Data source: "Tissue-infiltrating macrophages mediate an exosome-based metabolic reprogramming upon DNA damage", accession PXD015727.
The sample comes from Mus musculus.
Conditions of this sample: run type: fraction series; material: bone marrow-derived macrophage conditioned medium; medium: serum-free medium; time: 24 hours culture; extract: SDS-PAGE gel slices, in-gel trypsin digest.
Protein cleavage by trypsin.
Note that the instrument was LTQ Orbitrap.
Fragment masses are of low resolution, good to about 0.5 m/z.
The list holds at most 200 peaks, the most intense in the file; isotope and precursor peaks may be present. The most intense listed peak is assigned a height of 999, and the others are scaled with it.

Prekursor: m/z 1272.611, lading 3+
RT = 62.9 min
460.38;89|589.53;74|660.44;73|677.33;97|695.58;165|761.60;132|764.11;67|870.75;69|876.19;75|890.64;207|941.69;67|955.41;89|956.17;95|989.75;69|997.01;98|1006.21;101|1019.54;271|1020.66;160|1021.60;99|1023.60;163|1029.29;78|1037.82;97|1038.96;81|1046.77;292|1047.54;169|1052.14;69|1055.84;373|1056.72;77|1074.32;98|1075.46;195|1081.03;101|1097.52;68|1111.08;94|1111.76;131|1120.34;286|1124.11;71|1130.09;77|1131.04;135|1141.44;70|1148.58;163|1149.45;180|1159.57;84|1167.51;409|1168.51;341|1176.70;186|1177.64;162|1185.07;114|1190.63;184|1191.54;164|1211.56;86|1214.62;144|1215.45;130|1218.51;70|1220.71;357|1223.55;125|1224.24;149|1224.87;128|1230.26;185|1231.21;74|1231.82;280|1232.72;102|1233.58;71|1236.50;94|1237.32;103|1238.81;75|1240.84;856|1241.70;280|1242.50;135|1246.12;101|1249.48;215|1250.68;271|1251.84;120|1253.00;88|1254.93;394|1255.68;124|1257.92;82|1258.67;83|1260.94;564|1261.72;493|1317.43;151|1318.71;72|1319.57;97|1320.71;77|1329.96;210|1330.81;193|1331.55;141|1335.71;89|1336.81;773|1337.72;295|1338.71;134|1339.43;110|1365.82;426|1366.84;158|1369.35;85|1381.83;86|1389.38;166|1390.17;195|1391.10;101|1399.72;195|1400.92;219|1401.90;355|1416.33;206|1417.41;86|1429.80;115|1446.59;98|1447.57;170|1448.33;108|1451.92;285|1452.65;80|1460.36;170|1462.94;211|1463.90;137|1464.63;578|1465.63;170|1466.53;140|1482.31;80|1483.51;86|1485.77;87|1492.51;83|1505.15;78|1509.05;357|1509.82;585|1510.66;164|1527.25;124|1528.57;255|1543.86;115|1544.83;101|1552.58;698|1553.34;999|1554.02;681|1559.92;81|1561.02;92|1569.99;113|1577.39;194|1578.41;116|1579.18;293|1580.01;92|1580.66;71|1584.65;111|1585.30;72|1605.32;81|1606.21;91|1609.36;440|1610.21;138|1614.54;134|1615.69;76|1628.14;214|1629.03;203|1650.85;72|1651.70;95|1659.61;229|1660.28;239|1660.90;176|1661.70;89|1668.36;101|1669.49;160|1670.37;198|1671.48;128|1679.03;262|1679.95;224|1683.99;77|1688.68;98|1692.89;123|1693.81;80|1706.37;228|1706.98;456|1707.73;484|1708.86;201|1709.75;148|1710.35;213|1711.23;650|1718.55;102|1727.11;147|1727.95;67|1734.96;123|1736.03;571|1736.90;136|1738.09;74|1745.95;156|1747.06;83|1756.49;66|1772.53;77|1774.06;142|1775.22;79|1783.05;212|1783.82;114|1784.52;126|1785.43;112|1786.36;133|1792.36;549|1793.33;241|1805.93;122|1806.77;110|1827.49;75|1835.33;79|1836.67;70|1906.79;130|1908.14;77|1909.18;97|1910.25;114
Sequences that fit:
- VFGEESNEFTNDLGEKITVELQSTEEETAELLSK | 99%
Monoisotopic mass: 3814.8160 Da; Intensity explained: 21%; Bond coverage: 17 of 33; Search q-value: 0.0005; Protein: Inositol polyphosphate 1-phosphatase (Inpp1, P49442); Precursor neutral mass: 3814.811 Da
Ions assigned:
- 460.38: y4
- 589.53: y5 +E
- 660.44: y6 +A
- 761.60: y7 +T
- 890.64: y8 +E
- 1019.54: y9 +E
- 1148.58: y10 +E
- 1336.81: y12 +ST
- 1464.63: y13 +Q
- 1706.98: y15 +EL
- 1805.93: y16 +V
- 1224.24: y22^2+
- 1389.38: y25^2+ +TND
- 1462.94: y26^2+ +F
- 1584.65: y28^2+ +NE
- 1628.14: y29^2+ +S
- 1006.21: b18^2+
- 1055.84: b19^2+ +V
- 1120.34: b20^2+ +E
- 1176.70: b21^2+ +L
- 1240.84: b22^2+ +Q
- 1528.57: b27^2+
- 1579.18: b28^2+ +T
- 1614.54: b29^2+ +A
- 1679.03: b30^2+ +E
- 1318.71: y12-18
- 1650.85: b15-18
- 1020.66: y9 M+1
- 1337.72: y12 M+1
- 1465.63: y13 M+1
- 1806.77: y16 M+1